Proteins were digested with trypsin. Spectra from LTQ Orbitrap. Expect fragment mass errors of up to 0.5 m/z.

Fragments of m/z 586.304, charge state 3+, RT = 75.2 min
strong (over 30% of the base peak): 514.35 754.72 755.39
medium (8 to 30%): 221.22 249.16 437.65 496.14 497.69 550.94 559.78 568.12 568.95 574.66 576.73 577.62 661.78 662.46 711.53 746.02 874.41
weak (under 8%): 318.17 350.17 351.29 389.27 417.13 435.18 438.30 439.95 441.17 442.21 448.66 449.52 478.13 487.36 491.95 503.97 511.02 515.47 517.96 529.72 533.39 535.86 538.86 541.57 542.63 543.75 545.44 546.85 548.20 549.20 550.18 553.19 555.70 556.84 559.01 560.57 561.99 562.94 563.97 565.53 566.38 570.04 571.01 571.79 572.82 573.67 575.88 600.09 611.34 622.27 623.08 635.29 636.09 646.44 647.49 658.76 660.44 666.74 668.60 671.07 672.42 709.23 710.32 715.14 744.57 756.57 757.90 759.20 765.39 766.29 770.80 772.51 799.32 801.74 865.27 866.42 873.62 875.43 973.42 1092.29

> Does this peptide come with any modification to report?
Yes. Modification list: a heavy SILAC label on K15.

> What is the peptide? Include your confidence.
TFSVWYVPEVTGTHK(+6.02)
Estimated probability: 99%

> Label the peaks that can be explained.
a(2): 221.22
b(2): 249.16
b(3)-H2O: 318.17
b(4)-H2O: 417.13
y(8)++: 437.65
b(7)++: 442.21
y(9)++: 487.36
y(10)-H2O++: 559.78
y(11)++: 661.78
y(12)++: 711.53
y(13)-H2O++: 746.02
y(13)++: 754.72
b(6)-H2O: 766.29
y(8): 874.41
y(8) isotope: 875.43

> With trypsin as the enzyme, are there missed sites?
Missed cleavages: none.

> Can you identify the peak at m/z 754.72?
The annotation at m/z 754.72 is y(13)++, which stands for the last 13 residues (SVWYVPEVTGTHK), charge 2+.